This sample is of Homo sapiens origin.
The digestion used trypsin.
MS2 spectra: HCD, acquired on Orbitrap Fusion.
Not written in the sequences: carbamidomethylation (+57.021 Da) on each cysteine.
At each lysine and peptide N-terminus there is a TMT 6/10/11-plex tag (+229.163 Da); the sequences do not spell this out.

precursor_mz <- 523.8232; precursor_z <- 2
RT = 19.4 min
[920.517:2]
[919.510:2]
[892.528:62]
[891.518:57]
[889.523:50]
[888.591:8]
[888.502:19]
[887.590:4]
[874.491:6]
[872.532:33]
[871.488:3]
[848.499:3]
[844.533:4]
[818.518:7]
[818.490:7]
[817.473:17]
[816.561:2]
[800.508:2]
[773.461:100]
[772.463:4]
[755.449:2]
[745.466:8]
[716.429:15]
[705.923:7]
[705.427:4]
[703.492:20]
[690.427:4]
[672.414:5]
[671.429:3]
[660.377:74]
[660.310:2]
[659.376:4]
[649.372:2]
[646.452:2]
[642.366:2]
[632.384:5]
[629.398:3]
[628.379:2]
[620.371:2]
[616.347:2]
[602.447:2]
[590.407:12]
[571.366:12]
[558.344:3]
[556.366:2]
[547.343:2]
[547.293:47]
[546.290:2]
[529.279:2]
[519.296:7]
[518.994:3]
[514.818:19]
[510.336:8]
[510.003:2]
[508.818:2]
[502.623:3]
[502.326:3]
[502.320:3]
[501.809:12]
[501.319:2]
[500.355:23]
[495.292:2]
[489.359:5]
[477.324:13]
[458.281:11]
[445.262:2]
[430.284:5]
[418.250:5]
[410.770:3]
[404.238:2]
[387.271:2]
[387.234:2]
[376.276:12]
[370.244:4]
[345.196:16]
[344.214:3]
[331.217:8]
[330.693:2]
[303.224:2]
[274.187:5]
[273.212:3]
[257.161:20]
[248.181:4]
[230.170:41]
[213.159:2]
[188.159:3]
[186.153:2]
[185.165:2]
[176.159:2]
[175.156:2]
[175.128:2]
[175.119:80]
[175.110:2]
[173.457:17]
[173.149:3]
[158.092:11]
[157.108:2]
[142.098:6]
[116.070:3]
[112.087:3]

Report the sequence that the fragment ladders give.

Precursor m/z = 523.8232, charge = 2+, neutral mass = 1045.632 Da.

y series, C-terminal end first, starting from the mass of water plus a proton (19.018):
y1 175.119: +156.101 = R
y2 274.187: +99.068 = V
y3 387.271: +113.084 = L/I
y4 500.355: +113.084 = L/I
y5 629.398: +129.043 = E
y6 716.429: +87.031 = S
Subtracting the last y ion from MH+: 330.21 = T with the terminal +229.16

Here is the b series, read from the N-terminus and starting from a proton (1.007):
b1 331.217: +330.210 = T with the terminal +229.16
b2 418.250: +87.033 = S
b3 547.293: +129.043 = E
b4 660.377: +113.084 = L/I
b5 773.461: +113.084 = L/I
b6 872.532: +99.071 = V
End of the b ladder to MH+ - H2O: 156.10 = R

Match = TSELLVR, mass (calc.) = 1045.633 Da. The mass differences alone cannot distinguish L from I.

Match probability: 99%
Assigned peaks: immonium R-NH3 112.09; y1-H2O 157.11; y1-NH3 158.09; y1 175.12; LV-CO internal 185.17; LV internal 213.16; tag ion 230.17; y2-NH3 257.16; y2 274.19; a1 303.22; b1 331.22; y3-NH3 370.24; y3 387.27; b2 418.25; y4 500.36; parent-H2O++ 514.82; a3 519.30; b3-H2O 529.28; b3 547.29; y5 629.40; a4 632.38; b4-H2O 642.37; b4 660.38; y6 716.43; a5 745.47; b5-H2O 755.45; b5 773.46; a6 844.53; b6 872.53